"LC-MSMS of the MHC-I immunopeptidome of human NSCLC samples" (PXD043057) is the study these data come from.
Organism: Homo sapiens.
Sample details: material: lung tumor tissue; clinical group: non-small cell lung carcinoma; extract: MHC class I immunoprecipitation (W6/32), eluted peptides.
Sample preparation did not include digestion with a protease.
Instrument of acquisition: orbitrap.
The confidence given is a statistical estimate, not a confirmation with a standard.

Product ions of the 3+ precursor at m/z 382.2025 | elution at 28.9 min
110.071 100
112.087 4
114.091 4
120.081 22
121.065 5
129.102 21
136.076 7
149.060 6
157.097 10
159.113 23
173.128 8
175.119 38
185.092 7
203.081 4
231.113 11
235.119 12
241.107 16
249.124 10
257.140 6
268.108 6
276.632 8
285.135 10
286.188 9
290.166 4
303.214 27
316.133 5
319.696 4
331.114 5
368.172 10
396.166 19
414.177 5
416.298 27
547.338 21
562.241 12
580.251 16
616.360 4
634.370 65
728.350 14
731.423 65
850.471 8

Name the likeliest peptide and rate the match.
EFHPSMIKR (99%)

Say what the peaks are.
175.12 = y1 | 303.21 = y2 | 416.30 = y3 | 547.34 = y4 | 634.37 = y5 | 731.42 = y6 | 290.17 = y7^3 | 414.18 = b3 | 286.19 = y2-NH3 | 616.36 = y5-H2O | 850.47 = y7-H2O | 396.17 = b3-H2O | 580.25 = b5-H2O | 249.12 = a2 | 157.10 = int. PS-CO | 185.09 = int. PS | 235.12 = int. HP | 257.14 = int. FH-CO | 285.14 = int. FH | 316.13 = int. PSM | 110.07 = imm(H) | 112.09 = imm(R-NH3) | 120.08 = imm(F)